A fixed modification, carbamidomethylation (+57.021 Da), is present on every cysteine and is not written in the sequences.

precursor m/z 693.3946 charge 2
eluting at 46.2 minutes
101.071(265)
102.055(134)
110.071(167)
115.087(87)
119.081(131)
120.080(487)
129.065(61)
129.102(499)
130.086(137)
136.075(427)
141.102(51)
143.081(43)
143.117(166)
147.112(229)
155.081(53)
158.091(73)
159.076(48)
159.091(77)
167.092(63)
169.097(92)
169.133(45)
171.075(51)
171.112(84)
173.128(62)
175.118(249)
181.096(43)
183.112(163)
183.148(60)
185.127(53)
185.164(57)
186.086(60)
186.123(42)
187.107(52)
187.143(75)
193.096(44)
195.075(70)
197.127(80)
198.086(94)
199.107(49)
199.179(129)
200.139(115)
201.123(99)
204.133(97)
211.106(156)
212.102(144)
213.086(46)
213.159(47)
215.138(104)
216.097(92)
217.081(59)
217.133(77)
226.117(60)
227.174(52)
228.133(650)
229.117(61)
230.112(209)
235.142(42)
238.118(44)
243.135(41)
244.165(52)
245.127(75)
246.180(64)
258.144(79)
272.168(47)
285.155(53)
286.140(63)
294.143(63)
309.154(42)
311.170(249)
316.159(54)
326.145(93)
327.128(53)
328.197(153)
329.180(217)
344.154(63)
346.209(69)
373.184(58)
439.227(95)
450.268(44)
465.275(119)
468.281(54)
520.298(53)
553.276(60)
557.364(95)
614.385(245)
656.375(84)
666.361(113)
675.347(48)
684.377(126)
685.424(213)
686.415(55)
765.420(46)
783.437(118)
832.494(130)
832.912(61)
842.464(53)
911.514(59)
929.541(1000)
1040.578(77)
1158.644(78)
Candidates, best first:
- LNTQPFAGPTLVK - almost certain, 99%
Molecular formula: C64H104N16O18; Matched intensity: 47%; Backbone bonds with an ion: 9 of 12; Protein: Myosin 29 (C6JVY2); Protein positions: 112-124; Protein's organism: Phaeodactylum tricornutum; Neutral mass: 1384.775 Da; Stretches of unproven order: L1-N2, P9-L11
Ion assignments: 147.112 y1 +K; 246.180 y2 +V; 557.364 y5 +PTL; 614.385 y6 +G; 685.424 y7 +A; 832.494 y8 +F; 929.541 y9 +P; 465.275 y9 2+; 1158.644 y11 +TQ; 228.133 b2 +LN; 329.180 b3 +T; 129.102 y1-H2O; 130.086 y1-NH3; 1040.578 y10-NH3; 520.298 y10-H2O 2+; 211.106 b2-NH3; 311.170 b3-H2O; 439.227 b4-H2O; 200.139 a2; 226.117 AGP internal; 326.145 NTQ-H2O internal; 344.154 NTQ internal; 373.184 QPF internal; 101.071 immonium Q; 120.080 immonium F

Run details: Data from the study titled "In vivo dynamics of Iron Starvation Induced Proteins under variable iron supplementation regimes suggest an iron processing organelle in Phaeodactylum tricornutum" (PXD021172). Derived from Phaeodactylum tricornutum. Conditions of this sample: material: cells. enzyme=trypsin. Measurements were performed with Q Exactive Plus as the instrument.